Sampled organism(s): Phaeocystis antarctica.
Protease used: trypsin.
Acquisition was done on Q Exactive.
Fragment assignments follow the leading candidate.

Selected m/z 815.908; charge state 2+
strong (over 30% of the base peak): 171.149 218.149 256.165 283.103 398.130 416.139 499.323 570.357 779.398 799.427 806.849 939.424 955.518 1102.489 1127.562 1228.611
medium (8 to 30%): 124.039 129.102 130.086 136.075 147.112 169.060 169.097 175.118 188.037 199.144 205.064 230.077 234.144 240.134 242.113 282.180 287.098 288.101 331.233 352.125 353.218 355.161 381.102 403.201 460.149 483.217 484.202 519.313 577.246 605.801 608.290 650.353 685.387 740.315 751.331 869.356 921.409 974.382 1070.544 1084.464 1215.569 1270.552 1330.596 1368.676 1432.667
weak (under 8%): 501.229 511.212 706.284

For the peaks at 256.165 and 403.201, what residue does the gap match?
For a gap of 147.036, the match is methionine (M) with oxidation, with residue mass 147.035.

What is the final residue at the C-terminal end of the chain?
That is lysine (K).

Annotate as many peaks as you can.
| m/z | ion |
|---|---|
| 147.11 | y1 +K |
| 218.15 | y2 +A |
| 331.23 | y3 +L |
| 499.32 | y5 +PA |
| 570.36 | y6 +A |
| 685.39 | y7 +D |
| 799.43 | y8 +N |
| 955.52 | y10 +GV |
| 1070.54 | y11 +D |
| 1127.56 | y12 +G |
| 1228.61 | y13 +T |
| 1432.67 | y15 +GM(ox) |
| 199.14 | b2 +VV |
| 256.17 | b3 +G |
| 403.20 | b4 +M(ox) |
| 129.10 | y1-H2O |
| 130.09 | y1-NH3 |
| 605.80 | y13-H2O++ |
| 1368.68 | y15-CH4SO |
| 171.15 | a2 |
| 230.08 | internal GDG |
| 240.13 | internal APA |
| 282.18 | internal PAL |
| 353.22 | internal APAL |
| 355.16 | internal DAPA |

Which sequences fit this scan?
  VVGM(ox)TGDGVNDAPALAK	0.99

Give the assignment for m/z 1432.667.
That peak, m/z 1432.667, is y15: the last 15 residues (GMTGDGVNDAPALAK), charge 1+.

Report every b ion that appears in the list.
b2, b3 and b4.

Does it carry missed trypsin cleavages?
Missed cleavages: none.

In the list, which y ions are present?
y1, y2, y3, y5, y6, y7, y8, y10, y11, y12, y13 and y15.